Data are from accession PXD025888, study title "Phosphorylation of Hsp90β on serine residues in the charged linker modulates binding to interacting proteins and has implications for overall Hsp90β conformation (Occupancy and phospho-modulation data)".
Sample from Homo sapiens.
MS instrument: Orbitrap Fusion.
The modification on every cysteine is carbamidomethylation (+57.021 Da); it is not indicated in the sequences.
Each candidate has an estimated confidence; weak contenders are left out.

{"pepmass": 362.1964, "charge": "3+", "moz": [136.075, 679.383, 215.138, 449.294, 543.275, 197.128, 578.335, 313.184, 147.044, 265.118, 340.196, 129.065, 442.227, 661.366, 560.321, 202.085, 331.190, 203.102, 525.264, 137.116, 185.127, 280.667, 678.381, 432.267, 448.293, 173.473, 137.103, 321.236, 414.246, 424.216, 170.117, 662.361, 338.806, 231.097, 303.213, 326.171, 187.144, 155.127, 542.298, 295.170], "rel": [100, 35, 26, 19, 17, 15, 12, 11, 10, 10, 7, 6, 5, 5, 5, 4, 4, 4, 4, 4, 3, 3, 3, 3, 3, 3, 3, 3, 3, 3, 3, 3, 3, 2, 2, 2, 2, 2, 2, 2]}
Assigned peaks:
y1: 155.127
y2: 321.236
y3: 449.294
y4: 578.335
y5: 679.383
y5 2+: 340.196
y1-H2O: 137.116
y3-NH3: 432.267
y4-H2O: 560.321
y4-H2O 2+: 280.667
y5-H2O: 661.366
y5-NH3: 662.361
y5-H2O 2+: 331.190
a2: 265.118
internal-IT-CO: 187.144
internal-IT-H2O: 197.128
internal-TE-CO: 203.102
internal-IT: 215.138
internal-TE: 231.097
internal-QR(+10): 295.170
internal-EQR(+10): 424.216
internal-TEQR(+10): 525.264
Imm-Y: 136.075
Best candidate: YEITEQR(+10)K(+8)
Estimated probability: 0.99
Also possible: n/a
Modifications: a heavy SILAC label on R7 and a heavy SILAC label on K8 | Explained intensity: 76% | Bonds covered: 5 of 7 | Taxon: Homo sapiens | Precursor neutral mass: 1083.567 Da